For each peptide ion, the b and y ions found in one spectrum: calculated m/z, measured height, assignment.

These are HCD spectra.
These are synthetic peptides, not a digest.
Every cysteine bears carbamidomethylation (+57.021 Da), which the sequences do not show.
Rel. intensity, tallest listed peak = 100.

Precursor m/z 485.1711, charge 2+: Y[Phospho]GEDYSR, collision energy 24
[175.119, 15] <y1>
[262.151, 64] <y2>
[301.058, 58] <b2>
[335.146, 2] <y5^2>
[363.656, 1] <y6^2>
[425.214, 52] <y3>
[430.101, 22] <b3>
[540.241, 100] <y4>
[545.128, 20] <b4>
[669.284, 44] <y5>
[708.191, 4] <b5>
[726.305, 59] <y6>
[795.223, 1] <b6>

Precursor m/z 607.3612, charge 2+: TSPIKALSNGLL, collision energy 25
[132.102, 12] <y1>
[189.087, 20] <b2>
[245.186, 10] <y2>
[286.140, 1] <b3>
[302.207, 1] <y3>
[399.224, 4] <b4>
[416.250, 2] <y4>
[485.272, 29] <b10^2>
[503.282, 5] <y5>
[513.321, 100] <y10^2>
[541.814, 9] <b11^2>
[598.356, 11] <b6>
[616.366, 2] <y6>
[687.404, 2] <y7>
[711.440, 11] <b7>
[798.472, 5] <b8>
[815.499, 7] <y8>
[912.515, 4] <b9>
[928.583, 3] <y9>
[969.536, 58] <b10>
[1025.635, 24] <y10>
[1082.620, 11] <b11>

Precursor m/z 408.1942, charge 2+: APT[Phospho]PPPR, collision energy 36
[169.097, 13] <b2>
[175.119, 23] <y1>
[233.642, 27] <y4^2>
[272.172, 18] <y2>
[350.111, 9] <b3>
[369.224, 79] <y3>
[372.676, 4] <y6^2>
[466.277, 100] <y4>